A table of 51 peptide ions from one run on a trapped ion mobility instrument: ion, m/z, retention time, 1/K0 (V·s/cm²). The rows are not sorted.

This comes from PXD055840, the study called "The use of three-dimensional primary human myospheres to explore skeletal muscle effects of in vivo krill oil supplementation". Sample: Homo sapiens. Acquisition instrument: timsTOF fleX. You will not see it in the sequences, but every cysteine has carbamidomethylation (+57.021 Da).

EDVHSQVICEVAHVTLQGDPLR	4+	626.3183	33.2	0.858
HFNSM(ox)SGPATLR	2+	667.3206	10.7	0.925
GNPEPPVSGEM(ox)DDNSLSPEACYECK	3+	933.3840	21.6	0.962
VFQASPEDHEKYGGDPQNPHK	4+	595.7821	9.7	0.872
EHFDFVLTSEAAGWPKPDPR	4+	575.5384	31.9	0.865
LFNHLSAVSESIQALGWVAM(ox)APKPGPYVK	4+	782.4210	38.3	1.012
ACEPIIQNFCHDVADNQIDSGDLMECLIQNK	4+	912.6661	38.9	1.016
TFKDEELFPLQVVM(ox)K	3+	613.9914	33.1	0.862
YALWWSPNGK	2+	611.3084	33.1	0.886
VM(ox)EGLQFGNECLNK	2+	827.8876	23.8	1.021
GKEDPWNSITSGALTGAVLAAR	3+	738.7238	35.9	0.993
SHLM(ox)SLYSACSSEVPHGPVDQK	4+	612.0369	19.4	0.857
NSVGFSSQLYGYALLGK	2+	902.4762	35.9	1.099
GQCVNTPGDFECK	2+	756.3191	15.5	0.942
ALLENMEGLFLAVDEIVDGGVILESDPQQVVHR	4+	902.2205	42.1	1.121
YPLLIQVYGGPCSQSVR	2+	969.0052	34.4	1.128
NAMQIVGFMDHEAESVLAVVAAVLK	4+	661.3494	42.2	0.929
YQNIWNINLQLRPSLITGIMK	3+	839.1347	41.2	0.939
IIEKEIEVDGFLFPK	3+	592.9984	34.2	0.857
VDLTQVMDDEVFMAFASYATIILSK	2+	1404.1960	42.2	1.273
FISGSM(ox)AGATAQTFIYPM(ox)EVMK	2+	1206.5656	33.7	1.258
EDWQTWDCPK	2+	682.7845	24.2	0.913
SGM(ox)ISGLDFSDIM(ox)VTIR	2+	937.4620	36.4	1.110
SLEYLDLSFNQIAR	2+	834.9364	37.4	1.042
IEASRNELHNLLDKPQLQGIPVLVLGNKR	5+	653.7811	32.9	0.911
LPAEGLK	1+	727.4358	28.7	0.937
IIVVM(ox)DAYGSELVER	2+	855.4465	29.8	1.046
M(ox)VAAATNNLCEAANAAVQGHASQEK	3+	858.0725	22.4	1.019
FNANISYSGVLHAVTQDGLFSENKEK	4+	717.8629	35.3	0.956
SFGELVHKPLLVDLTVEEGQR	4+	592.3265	32.4	0.868
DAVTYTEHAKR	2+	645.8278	7.1	0.896
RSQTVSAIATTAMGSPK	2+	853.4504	18.8	1.124
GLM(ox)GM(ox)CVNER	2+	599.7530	9.0	0.855
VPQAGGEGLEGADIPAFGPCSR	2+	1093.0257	30.9	1.167
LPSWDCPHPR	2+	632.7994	17.4	0.907
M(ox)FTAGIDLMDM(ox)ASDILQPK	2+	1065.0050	40.7	1.181
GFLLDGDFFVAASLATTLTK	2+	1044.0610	42.1	1.233
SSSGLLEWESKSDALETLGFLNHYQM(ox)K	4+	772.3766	37.1	0.940
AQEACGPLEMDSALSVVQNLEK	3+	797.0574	40.1	1.018
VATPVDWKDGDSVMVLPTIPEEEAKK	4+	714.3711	32.3	0.957
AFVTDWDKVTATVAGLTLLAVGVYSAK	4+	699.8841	42.1	0.977
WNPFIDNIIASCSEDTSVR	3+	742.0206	39.5	0.961
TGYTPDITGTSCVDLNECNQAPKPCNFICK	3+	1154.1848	29.4	1.066
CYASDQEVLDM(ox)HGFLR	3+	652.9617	25.9	0.904
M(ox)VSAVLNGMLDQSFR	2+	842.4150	34.8	1.041
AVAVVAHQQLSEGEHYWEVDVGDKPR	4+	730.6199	25.0	0.942
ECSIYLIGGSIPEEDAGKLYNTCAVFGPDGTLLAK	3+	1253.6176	38.9	1.189
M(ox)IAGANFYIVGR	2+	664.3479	29.3	0.927
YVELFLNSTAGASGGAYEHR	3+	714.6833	28.7	0.956
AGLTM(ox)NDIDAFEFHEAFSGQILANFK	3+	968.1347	40.2	1.034
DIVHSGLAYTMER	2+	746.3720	26.7	0.999